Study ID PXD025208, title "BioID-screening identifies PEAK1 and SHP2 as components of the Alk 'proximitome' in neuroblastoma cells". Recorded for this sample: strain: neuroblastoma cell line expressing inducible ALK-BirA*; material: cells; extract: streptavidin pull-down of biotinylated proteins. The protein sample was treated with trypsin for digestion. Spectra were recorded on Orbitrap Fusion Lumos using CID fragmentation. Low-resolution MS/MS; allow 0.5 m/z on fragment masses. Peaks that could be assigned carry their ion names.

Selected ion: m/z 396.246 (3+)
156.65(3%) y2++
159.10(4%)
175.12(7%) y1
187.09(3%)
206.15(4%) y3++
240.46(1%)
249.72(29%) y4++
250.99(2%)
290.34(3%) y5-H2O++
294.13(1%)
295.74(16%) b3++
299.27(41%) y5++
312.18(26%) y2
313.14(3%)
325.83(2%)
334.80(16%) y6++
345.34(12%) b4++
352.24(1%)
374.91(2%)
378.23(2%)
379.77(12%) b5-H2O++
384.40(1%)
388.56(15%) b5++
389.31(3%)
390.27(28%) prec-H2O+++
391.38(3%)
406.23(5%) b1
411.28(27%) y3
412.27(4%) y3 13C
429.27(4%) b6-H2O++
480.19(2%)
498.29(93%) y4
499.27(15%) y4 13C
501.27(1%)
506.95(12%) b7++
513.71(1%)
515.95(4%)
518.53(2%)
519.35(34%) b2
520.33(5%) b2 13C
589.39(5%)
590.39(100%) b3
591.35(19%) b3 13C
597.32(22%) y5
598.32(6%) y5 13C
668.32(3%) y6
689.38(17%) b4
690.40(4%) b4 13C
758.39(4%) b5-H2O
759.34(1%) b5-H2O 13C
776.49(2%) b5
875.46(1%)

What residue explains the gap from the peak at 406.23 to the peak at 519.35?
The spacing of 113.12 matches leucine or isoleucine (L/I), whose residue mass is 113.08.

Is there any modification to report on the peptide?
Yes. Modification(s): a TMTpro tag on the N-terminus.

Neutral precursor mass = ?
A neutral mass of 1185.716 Da follows from (m/z − 1.00728) × 3.

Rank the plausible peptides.
1. [+304.2071]-TLAVSVHR - near certain, 99%

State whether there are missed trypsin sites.
None.

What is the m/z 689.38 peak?
m/z 689.38 is identified as b4, representing the first 4 residues (TLAV), charge 1+.